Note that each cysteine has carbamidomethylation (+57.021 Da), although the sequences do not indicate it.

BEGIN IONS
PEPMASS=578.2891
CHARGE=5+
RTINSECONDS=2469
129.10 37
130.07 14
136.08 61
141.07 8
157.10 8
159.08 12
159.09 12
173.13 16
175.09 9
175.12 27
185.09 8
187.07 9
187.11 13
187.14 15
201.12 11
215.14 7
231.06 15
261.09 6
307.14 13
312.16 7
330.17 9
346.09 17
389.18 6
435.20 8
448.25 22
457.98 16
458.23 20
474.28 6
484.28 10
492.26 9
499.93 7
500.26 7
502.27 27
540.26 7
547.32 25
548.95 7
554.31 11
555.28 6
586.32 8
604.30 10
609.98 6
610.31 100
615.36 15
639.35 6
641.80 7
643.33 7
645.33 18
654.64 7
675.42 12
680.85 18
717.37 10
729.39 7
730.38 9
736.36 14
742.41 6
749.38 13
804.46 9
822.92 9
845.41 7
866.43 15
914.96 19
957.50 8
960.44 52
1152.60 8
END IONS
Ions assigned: [(175.12, "y1+"), (448.25, "y4+"), (547.32, "y5+"), (675.42, "y6+"), (804.46, "y7+"), (1152.60, "y10+"), (645.33, "y11++"), (680.85, "y12++"), (749.38, "y13++"), (499.93, "y13+++"), (822.92, "y14++"), (548.95, "y14+++"), (866.43, "y15++"), (914.96, "y16++"), (610.31, "y16+++"), (643.33, "y17+++"), (389.18, "b3+"), (502.27, "b4+"), (615.36, "b5+"), (730.38, "b6+"), (845.41, "b7+"), (960.44, "b8+"), (157.10, "int(PS-CO)"), (185.09, "int(PS)"), (187.11, "int(VS)"), (231.06, "int(DD)"), (261.09, "int(ME)"), (312.16, "int(DVP)"), (346.09, "int(DDD)"), (540.26, "int(PSFHA)"), (136.08, "immonium Y"), (500.26, "y13+++ iso1")]
Candidate sequences:
#1 KMEIIDDDVPSFHAHGYQEKVSSVR 99%
Mods: none
Mass error: +4.2 ppm
Share of listed intensity explained: 63%
Protein: Beta-crystallin B2 (CRYBB2, P43320)
Protein positions: 121-145
Measured neutral mass: 2886.409 Da

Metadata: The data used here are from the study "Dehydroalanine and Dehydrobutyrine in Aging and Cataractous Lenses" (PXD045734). Source organism: Homo sapiens. The sample: material: lens fiber cells; extract: urea-insoluble fraction; lens region: outer nucleus. Digest: trypsin. Instrument: Q Exactive; fragmentation: HCD.